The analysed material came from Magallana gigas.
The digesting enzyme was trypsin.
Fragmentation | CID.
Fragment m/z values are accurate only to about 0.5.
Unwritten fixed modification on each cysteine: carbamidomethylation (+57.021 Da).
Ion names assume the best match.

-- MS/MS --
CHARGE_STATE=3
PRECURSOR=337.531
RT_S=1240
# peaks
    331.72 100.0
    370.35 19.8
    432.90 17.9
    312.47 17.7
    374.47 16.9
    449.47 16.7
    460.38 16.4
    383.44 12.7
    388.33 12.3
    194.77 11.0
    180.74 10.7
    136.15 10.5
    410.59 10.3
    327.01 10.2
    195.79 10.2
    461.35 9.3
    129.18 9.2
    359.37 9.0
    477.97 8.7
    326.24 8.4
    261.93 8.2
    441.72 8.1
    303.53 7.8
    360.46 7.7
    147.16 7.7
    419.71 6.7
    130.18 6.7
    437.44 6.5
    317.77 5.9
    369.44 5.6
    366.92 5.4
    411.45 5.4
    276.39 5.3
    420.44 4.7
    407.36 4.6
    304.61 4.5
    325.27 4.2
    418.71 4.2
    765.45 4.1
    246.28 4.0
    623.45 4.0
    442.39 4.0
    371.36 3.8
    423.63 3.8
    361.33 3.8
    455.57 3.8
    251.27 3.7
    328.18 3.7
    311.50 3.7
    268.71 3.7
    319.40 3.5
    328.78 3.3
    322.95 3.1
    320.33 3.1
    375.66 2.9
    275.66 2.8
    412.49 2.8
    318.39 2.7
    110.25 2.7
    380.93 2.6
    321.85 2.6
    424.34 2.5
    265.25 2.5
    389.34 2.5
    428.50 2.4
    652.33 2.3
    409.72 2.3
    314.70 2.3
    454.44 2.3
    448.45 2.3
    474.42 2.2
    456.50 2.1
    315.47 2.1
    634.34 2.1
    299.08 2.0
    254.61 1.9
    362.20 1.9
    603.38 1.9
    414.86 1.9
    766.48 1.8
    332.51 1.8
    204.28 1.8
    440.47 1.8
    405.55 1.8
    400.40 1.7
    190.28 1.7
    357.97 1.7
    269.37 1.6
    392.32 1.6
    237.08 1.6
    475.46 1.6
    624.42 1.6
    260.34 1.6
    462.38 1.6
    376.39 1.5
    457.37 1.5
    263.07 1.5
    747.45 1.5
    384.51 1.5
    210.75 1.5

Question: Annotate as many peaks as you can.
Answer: y1 (147.16), y2 (246.28), y3 (359.37), y4 (460.38), y5 (623.45), y5^2+ (312.47), b2 (251.27), b3 (388.33), b3^2+ (194.77), b5 (652.33), b5^2+ (327.01), b6 (765.45), b6^2+ (383.44), b7^2+ (432.90), y1-H2O (129.18), b3-H2O (370.35), b6-H2O^2+ (374.47), precursor-H2O^3+ (331.72), Imm-Y (136.15), b3-H2O isotope (371.36), b3 isotope (389.34), y5 isotope (624.42), b6 isotope (766.48)

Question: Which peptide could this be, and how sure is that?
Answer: HLHYTIVK
Assignment confidence: confident
Lower-ranked matches: none found

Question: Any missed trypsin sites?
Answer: It has none.

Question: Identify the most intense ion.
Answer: m/z 331.72 is due to precursor-H2O^3+, that is, the whole peptide after loss of water.